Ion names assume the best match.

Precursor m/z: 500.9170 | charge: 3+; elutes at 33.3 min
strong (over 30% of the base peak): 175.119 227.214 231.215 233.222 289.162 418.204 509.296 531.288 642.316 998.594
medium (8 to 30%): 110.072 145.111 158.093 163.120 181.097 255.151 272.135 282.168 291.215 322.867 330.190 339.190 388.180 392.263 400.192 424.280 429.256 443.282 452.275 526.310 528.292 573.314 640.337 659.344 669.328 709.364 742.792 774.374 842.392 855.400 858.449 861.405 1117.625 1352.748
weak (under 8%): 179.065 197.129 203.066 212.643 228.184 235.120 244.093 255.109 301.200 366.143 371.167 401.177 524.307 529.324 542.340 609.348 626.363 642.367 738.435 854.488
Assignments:
m/z 175.119: y1
m/z 289.162: y2
m/z 418.204: y3
m/z 531.288: y4
m/z 659.344: y5
m/z 774.374: y6
m/z 861.405: y7
m/z 282.168: b1
m/z 339.190: b2
m/z 452.275: b3
m/z 509.296: b4
m/z 255.151: b4 2+
m/z 640.337: b5
m/z 842.392: b7
m/z 158.093: y1-NH3
m/z 272.135: y2-NH3
m/z 400.192: y3-H2O
m/z 401.177: y3-NH3
m/z 642.316: y5-NH3
m/z 709.364: b6-H2O
m/z 424.280: a3
m/z 203.066: int. SD
m/z 244.093: int. DQ
m/z 110.072: imm. H
m/z 145.111: whole tag
Ranked matches:
1) (+144.10)-HGLGMSDQIENR | 99%
PTMs: an iTRAQ 4-plex tag on the N-terminus
Theoretical neutral mass: 1499.7273 Da
Mass error: +1.3 ppm
Cleavages seen: 11 of 11
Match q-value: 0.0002
Species: Neisseria gonorrhoeae
Residues whose order the peaks leave open: none

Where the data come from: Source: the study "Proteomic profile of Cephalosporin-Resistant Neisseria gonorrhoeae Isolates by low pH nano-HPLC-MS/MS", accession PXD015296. Organism: Neisseria gonorrhoeae. Proteins were subjected to digestion with trypsin. Data were collected on Q Exactive.